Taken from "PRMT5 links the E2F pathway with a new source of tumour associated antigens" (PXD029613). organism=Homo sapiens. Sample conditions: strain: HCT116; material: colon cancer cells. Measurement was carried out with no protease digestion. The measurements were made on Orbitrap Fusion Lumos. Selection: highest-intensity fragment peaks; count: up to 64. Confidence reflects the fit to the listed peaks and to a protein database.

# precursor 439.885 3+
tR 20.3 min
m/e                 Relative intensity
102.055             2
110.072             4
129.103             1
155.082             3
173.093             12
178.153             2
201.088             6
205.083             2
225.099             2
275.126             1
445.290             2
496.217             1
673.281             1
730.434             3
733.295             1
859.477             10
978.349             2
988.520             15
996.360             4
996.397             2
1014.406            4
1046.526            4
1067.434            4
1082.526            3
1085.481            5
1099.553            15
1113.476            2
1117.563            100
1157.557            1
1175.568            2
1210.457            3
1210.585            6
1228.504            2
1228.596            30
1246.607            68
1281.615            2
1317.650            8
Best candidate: AEEEEREKRAA - 99%
Calculated mass: 1316.6321 Da | Backbone bonds with an ion: 8 of 10 | Organism: Homo sapiens | Observed mass: 1316.633 Da | Order taken from the database: R6-E7, K8-R9
Annotation: 1117.563 is y9 | 1246.607 is y10 | 1228.596 is b10 | 1099.553 is y9-H2O | 988.520 is y8 | 173.093 is a2 | 859.477 is y7 | 1317.650 is precursor | 1210.585 is b10-H2O | 201.088 is b2 | 730.434 is y6 | 445.290 is y4 | 102.055 is E immonium | 1157.557 is b9